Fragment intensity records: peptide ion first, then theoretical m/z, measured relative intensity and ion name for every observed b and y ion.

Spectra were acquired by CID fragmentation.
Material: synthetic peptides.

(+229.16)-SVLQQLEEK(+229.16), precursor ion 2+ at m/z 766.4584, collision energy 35
317.202 (539) <b1>
376.276 (819) <y1>
416.271 (889) <b2>
502.285 (20) <y6^2>
505.318 (969) <y2>
529.355 (889) <b3>
634.361 (839) <y3>
657.413 (999) <b4>
747.445 (879) <y4>
785.472 (829) <b5>
875.504 (669) <y5>
898.556 (609) <b6>
1003.562 (749) <y6>
1027.599 (809) <b7>
1116.646 (909) <y7>
1156.641 (629) <b8>
1215.715 (340) <y8>

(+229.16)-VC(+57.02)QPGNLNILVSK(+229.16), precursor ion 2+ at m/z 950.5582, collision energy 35
329.239 (140) <b1>
376.276 (130) <y1>
463.308 (420) <y2>
489.269 (190) <b2>
562.376 (210) <y3>
617.328 (559) <b3>
642.398 (60) <y10^2>
675.460 (330) <y4>
706.427 (10) <y11^2>
714.381 (30) <b4>
771.402 (50) <b5>
788.544 (130) <y5>
885.445 (170) <b6>
902.587 (190) <y6>
998.529 (150) <b7>
1015.671 (130) <y7>
1112.572 (200) <b8>
1129.714 (60) <y8>
1186.736 (70) <y9>
1225.656 (210) <b9>
1283.788 (999) <y10>
1338.740 (240) <b10>
1411.847 (50) <y11>
1437.809 (410) <b11>
1524.841 (110) <b12>
1571.878 (230) <y12>

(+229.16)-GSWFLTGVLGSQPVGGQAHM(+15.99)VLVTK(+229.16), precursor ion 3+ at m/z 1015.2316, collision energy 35
376.276 (500) <y1>
477.323 (428) <y2>
536.823 (285) <y7^2>
560.303 (143) <b3>
572.341 (143) <y8^2>
576.392 (285) <y3>
689.476 (571) <y4>
693.392 (285) <y11^2>
707.371 (285) <b4>
788.544 (500) <y5>
791.453 (999) <y13^2>
820.456 (428) <b5>
855.482 (214) <y14^2>
898.998 (214) <y15^2>
921.503 (357) <b6>
927.509 (143) <y16^2>
935.580 (214) <y6>
978.525 (571) <b7>
984.051 (571) <y17^2>
1033.585 (143) <y18^2>
1055.058 (285) <b19^2>
1062.096 (143) <y19^2>
1072.639 (214) <y7>
1077.593 (714) <b8>
1112.620 (143) <y20^2>
1128.575 (285) <b20^2>
1143.676 (143) <y8>
1169.162 (214) <y21^2>
1178.109 (428) <b21^2>
1190.677 (642) <b9>
1234.651 (357) <b22^2>
1242.696 (214) <y22^2>
1271.734 (143) <y9>
1284.186 (500) <b23^2>
1328.756 (143) <y10>
1334.731 (357) <b11>
1335.736 (285) <y23^2>
1379.252 (143) <y24^2>
1462.789 (642) <b12>
1484.846 (71) <y12>
1581.898 (214) <y13>
1658.910 (143) <b14>
1854.010 (71) <y16>

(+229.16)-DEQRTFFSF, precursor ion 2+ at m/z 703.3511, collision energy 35
253.118 (122) <y2>
345.197 (731) <b1>
379.703 (268) <b4^2>
400.187 (73) <y3>
430.227 (146) <b5^2>
474.240 (877) <b2>
503.761 (292) <b6^2>
547.255 (49) <y4>
577.296 (609) <b7^2>
602.298 (195) <b3>
620.812 (828) <b8^2>
758.399 (97) <b4>
804.404 (97) <y6>
859.447 (24) <b5>
932.462 (999) <y7>
1006.516 (73) <b6>
1061.505 (658) <y8>
1153.584 (97) <b7>

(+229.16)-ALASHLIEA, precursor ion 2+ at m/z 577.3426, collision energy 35
332.182 (30) <y3>
355.213 (310) <b5^2>
411.755 (919) <b6^2>
445.266 (10) <y4>
468.297 (639) <b7^2>
485.328 (30) <b3>
532.819 (999) <b8^2>
709.419 (100) <b5>
822.503 (110) <b6>
935.588 (20) <b7>

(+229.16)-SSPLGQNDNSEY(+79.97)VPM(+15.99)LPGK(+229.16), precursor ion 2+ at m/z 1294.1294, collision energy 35
376.276 (50) <y1>
404.234 (30) <b2>
433.297 (30) <y2>
530.350 (659) <y3>
614.371 (80) <b4>
643.434 (190) <y4>
671.393 (50) <b5>
790.469 (20) <y5>
799.451 (80) <b6>
887.522 (999) <y6>
894.907 (20) <y13^2>
913.494 (70) <b7>
986.591 (120) <y7>
987.448 (50) <y15^2>
1028.521 (509) <b8>
1092.516 (20) <y17^2>
1136.032 (50) <y18^2>
1142.564 (120) <b9>
1229.620 (250) <y8>
1358.663 (140) <y9>
1445.695 (60) <y10>
1559.738 (200) <y11>
1601.668 (140) <b12>
1674.765 (30) <y12>
1700.737 (779) <b13>
1788.808 (30) <y13>
1797.789 (20) <b14>
1944.825 (50) <b15>
1973.888 (30) <y15>

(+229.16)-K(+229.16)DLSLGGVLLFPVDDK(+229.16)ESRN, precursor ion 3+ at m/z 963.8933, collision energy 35
294.218 (10) <b1^2>
351.731 (90) <b2^2>
376.194 (70) <y3>
408.273 (20) <b3^2>
431.751 (210) <y5^2>
451.789 (60) <b4^2>
489.264 (210) <y6^2>
508.331 (70) <b5^2>
536.842 (140) <b6^2>
546.778 (30) <y7^2>
565.353 (639) <b7^2>
587.428 (80) <b1>
596.312 (10) <y8^2>
614.887 (749) <b8^2>
644.838 (170) <y9^2>
671.429 (999) <b9^2>
702.455 (260) <b2>
718.373 (130) <y10^2>
727.971 (589) <b10^2>
774.915 (80) <y11^2>
801.505 (310) <b11^2>
815.539 (60) <b3>
831.457 (110) <y12^2>
850.032 (30) <b12^2>
862.494 (130) <y5>
880.991 (20) <y13^2>
899.566 (30) <b13^2>
902.571 (70) <b4>
909.502 (50) <y14^2>
977.521 (110) <y6>
994.554 (20) <y16^2>
1014.593 (40) <b15^2>
1015.655 (70) <b5>
1038.070 (30) <y17^2>
1072.677 (40) <b6>
1092.548 (80) <y7>
1094.612 (180) <y18^2>
1129.698 (90) <b7>
1152.126 (40) <y19^2>
1191.617 (40) <y8>
1193.222 (50) <b16^2>
1228.767 (130) <b8>
1257.743 (210) <b17^2>
1288.669 (619) <y9>
1301.259 (40) <b18^2>
1341.851 (120) <b9>
1435.738 (200) <y10>
1454.935 (130) <b10>
1548.822 (70) <y11>
1602.003 (110) <b11>
1661.906 (30) <y12>
1798.124 (10) <b13>
1875.017 (10) <y15>
1913.151 (110) <b14>

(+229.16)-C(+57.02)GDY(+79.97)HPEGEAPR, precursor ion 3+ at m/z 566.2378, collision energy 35
175.119 (30) <y1>
272.172 (40) <y2>
343.209 (150) <y3>
378.188 (509) <y7^2>
390.201 (60) <b1>
447.222 (80) <b2>
471.673 (330) <b5^2>
472.251 (130) <y4>
520.199 (50) <b6^2>
529.273 (400) <y5>
562.249 (150) <b3>
584.720 (170) <b7^2>
613.231 (30) <b8^2>
625.746 (10) <y10^2>
654.256 (50) <y11^2>
658.315 (150) <y6>
677.752 (190) <b9^2>
713.271 (90) <b10^2>
755.368 (999) <y7>
761.797 (30) <b11^2>
805.279 (140) <b4>
942.338 (310) <b5>